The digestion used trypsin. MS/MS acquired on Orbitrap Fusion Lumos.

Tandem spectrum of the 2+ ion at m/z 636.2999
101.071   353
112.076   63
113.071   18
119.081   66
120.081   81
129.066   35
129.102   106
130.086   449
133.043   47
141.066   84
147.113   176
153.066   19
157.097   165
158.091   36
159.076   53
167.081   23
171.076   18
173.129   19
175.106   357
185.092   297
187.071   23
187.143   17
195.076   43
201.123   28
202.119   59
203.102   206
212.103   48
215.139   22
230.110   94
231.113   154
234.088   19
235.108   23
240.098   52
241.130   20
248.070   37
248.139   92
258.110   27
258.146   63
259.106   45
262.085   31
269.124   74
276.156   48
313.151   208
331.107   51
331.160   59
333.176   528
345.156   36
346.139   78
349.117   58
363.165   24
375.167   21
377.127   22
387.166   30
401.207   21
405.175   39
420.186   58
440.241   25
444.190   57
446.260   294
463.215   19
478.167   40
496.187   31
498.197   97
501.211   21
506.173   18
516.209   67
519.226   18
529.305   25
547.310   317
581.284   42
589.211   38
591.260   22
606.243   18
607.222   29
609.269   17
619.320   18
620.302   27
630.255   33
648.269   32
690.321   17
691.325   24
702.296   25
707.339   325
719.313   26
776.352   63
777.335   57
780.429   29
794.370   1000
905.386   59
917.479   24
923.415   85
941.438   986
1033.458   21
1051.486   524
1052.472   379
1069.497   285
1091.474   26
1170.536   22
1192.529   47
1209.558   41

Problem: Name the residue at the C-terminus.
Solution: It is lysine (K).

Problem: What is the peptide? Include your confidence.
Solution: TTQFSC[Carbamidomethyl]TLGEK
Estimated probability: 99%

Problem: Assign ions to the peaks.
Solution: 147.113 is y1 | 276.156 is y2 | 333.176 is y3 | 446.260 is y4 | 547.310 is y5 | 707.339 is y6 | 794.370 is y7 | 941.438 is y8 | 1069.497 is y9 | 1170.536 is y10 | 203.102 is b2 | 331.160 is b3 | 129.102 is y1-H2O | 130.086 is y1-NH3 | 258.146 is y2-H2O | 776.352 is y7-H2O | 1051.486 is y9-H2O | 1052.472 is y9-NH3 | 185.092 is b2-H2O | 313.151 is b3-H2O | 175.106 is a2 | 159.076 is int(GE-CO) | 187.071 is int(GE) | 187.143 is int(TL-CO) | 215.139 is int(TL) | 234.088 is int(C[Carbamidomethyl]T-CO) | 235.108 is int(FS) | 248.070 is int(SC[Carbamidomethyl]) | 262.085 is int(C[Carbamidomethyl]T) | 331.107 is int(SC[Carbamidomethyl]T-H2O) | 345.156 is int(QFS-H2O) | 349.117 is int(SC[Carbamidomethyl]T) | 363.165 is int(QFS) | 375.167 is int(C[Carbamidomethyl]TL) | 496.187 is int(FSC[Carbamidomethyl]T) | 101.071 is immonium Q | 120.081 is immonium F | 133.043 is immonium C(cam)

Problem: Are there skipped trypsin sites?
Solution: Zero missed sites.

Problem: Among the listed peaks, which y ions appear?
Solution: y1, y2, y3, y4, y5, y6, y7, y8, y9 and y10.

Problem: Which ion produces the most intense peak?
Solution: Assignment for m/z 794.370: y7, i.e. the last 7 residues (SCTLGEK), charge 1+.